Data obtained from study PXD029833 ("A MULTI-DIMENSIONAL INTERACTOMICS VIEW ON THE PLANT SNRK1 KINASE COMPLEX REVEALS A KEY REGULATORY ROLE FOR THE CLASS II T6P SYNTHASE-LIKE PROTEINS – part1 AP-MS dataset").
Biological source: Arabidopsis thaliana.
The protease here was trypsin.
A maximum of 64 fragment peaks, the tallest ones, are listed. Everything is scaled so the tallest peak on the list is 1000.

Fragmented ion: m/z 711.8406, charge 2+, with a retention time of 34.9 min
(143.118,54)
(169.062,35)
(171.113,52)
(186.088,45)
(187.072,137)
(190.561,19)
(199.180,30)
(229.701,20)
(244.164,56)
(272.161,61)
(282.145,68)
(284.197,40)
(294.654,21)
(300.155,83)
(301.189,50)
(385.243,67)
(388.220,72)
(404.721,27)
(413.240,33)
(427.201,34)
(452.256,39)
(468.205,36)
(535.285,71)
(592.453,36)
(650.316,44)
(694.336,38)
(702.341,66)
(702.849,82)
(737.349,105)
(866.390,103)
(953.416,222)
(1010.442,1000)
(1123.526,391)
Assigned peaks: {"244.164": "y2", "301.189": "y3", "388.220": "y4", "535.285": "y5", "650.316": "y6", "737.349": "y7", "866.390": "y8", "953.416": "y9", "1010.442": "y10", "1123.526": "y11", "187.072": "b2", "300.155": "b3", "413.240": "b4", "468.205": "y9-H2O++", "169.062": "b2-H2O", "282.145": "b3-H2O", "452.256": "b5-H2O", "272.161": "a3", "385.243": "a4", "143.118": "int. GL-CO", "171.113": "int. GL", "284.197": "int. GLL"}
Shortlist:
#1 Q(deam)GLLGSESDFSGPK: very high, 98%
Mass error: -0.6 ppm | Matched intensity: 87% | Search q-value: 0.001 | Protein match: Probable alpha,alpha-trehalose-phosphate synthase [UDP-forming] 7 (TPS7, Q9LMI0)